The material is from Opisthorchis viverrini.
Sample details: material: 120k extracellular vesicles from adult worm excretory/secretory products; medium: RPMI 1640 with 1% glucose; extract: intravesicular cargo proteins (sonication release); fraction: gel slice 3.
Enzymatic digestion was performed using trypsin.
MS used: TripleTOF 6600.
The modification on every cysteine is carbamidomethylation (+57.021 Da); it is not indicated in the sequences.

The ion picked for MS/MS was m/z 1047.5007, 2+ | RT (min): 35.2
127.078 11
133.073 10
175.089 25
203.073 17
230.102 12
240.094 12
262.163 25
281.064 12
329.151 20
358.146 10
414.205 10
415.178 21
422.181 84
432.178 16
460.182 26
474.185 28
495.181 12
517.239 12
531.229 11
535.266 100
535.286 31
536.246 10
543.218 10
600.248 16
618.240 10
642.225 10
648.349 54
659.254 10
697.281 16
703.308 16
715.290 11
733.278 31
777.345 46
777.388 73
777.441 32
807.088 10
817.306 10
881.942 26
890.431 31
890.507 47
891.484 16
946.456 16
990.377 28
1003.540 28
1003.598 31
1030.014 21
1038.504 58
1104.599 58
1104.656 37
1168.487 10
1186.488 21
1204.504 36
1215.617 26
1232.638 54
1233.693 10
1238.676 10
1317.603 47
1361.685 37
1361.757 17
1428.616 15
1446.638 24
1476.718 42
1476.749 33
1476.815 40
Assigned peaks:
m/z 422.181: y3 +CSR
m/z 535.266: y4 +L
m/z 648.349: y5 +I
m/z 777.388: y6 +E
m/z 1003.540: y8 +LI
m/z 1104.599: y9 +T
m/z 1232.638: y10 +Q
m/z 1361.685: y11 +E
m/z 1476.749: y12 +D
m/z 881.942: y16^2+
m/z 946.456: y17^2+ +E
m/z 460.182: b5
m/z 618.240: b7 +GT
m/z 733.278: b8 +D
m/z 990.377: b10 +EQ
m/z 1204.504: b12 +TL
m/z 1317.603: b13 +I
m/z 1446.638: b14 +E
m/z 517.239: y4-H2O
m/z 1215.617: y10-NH3
m/z 600.248: b7-H2O
m/z 715.290: b8-H2O
m/z 1186.488: b12-H2O
m/z 1428.616: b14-H2O
m/z 175.089: a2
m/z 1038.504: precursor-H2O^2+
m/z 474.185: int(TDEQ)
Match: AMEGAGTDEQTLIEILCSR (prob. 99%)
Monoisotopic mass: 2092.9769 Da | Error: +4.7 ppm | Explained intensity: 58% | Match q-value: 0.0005 | Measured neutral mass: 2092.987 Da